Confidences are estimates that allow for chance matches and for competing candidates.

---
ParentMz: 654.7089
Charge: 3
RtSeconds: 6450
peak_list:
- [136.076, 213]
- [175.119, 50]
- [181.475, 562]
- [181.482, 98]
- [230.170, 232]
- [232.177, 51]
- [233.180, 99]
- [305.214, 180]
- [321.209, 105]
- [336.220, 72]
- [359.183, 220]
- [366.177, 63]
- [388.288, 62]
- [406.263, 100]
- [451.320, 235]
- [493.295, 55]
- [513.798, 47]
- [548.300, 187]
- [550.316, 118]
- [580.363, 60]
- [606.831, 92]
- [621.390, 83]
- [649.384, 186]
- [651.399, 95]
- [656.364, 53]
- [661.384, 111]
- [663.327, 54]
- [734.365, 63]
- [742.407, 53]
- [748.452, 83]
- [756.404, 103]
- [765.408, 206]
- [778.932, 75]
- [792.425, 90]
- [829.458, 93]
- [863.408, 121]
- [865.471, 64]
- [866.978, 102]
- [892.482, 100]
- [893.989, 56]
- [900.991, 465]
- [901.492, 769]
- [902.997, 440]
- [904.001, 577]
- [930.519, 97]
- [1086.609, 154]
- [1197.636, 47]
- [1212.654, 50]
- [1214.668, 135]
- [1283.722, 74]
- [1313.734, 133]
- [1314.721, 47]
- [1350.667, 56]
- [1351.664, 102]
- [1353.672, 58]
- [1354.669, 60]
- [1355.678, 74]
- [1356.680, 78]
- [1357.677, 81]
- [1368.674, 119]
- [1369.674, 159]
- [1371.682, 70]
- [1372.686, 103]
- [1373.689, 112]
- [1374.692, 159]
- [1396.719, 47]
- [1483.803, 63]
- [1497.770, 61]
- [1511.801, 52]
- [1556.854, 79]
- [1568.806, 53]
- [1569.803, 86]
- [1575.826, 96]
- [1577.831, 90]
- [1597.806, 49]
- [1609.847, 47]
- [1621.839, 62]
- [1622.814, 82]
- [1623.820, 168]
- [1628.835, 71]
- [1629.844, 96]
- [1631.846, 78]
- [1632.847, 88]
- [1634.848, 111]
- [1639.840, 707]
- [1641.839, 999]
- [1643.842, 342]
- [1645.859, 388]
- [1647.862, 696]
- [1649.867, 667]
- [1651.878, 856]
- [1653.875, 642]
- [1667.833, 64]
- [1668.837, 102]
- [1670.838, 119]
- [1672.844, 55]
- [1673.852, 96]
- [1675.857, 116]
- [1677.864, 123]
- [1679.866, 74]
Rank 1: no confident match

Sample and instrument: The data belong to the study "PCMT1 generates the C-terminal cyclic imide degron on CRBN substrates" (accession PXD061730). Organisms in this study: Homo sapiens and Mus musculus. Recorded for this sample: run type: fraction series; material: hippocampus; tmt channels: wild type and Crbn knockout mice (4 each); fraction: 10. Peptides were produced with trypsin as the protease. Peptides were fragmented with HCD and the spectra were recorded on Orbitrap Eclipse.